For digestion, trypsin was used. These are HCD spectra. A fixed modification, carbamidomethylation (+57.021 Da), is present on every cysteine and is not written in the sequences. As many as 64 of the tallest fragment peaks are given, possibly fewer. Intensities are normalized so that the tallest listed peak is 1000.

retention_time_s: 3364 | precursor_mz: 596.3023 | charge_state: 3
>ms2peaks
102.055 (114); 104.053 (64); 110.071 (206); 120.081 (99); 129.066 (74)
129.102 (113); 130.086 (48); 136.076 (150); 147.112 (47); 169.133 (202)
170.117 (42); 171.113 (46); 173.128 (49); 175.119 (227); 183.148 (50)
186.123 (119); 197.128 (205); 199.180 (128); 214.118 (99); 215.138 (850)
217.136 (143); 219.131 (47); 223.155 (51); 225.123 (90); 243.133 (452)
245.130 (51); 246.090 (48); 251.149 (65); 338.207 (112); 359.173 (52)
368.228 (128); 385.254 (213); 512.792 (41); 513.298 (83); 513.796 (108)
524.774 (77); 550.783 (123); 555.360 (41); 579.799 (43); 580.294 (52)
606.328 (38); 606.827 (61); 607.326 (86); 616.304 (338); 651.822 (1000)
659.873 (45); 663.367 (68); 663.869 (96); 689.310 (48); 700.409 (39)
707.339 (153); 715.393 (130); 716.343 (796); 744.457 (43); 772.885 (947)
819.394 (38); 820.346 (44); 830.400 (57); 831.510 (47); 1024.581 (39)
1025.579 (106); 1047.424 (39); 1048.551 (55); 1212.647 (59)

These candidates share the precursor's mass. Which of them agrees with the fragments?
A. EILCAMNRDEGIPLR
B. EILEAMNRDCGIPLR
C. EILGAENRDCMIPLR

Answer: B
The b and y ion matches total 6 for A, 10 for B and 5 for C.

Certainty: 0.99
Fragment ions: 651.822 [y11^2+]; 772.885 [y13^2+]; 215.138 [a2]; 716.343 [y12^2+]; 243.133 [b2]; 616.304 [y10^2+]; 175.119 [y1]; 385.254 [y3]; 707.339 [y12-H2O^2+]; 715.393 [y6]; 368.228 [y3-NH3]; 550.783 [y9^2+]; 102.055 [a1]; 338.207 [b3-H2O]; 225.123 [b2-H2O]; 104.053 [M immonium]; 246.090 [int(MN)]; 171.113 [int(GI)]; 555.360 [y5]